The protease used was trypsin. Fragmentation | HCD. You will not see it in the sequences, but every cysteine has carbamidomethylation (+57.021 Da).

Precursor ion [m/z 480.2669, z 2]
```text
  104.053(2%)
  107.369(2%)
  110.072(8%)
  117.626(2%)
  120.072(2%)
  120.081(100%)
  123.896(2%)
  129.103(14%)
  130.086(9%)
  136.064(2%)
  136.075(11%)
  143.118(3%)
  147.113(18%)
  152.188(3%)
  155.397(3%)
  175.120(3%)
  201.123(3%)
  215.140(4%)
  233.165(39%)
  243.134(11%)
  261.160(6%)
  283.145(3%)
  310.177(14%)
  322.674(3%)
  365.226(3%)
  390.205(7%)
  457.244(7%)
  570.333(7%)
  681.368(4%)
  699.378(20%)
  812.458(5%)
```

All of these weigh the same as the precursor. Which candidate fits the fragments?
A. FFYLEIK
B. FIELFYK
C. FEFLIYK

B fits best.

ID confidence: 99%
Matched peaks:
m/z 147.113: y1
m/z 310.177: y2
m/z 457.244: y3
m/z 570.333: y4
m/z 699.378: y5
m/z 812.458: y6
m/z 261.160: b2
m/z 390.205: b3
m/z 129.103: y1-18
m/z 130.086: y1-17
m/z 681.368: y5-18
m/z 233.165: a2
m/z 215.140: int. IE-28
m/z 243.134: int. IE
m/z 120.081: imm(F)
m/z 136.075: imm(Y)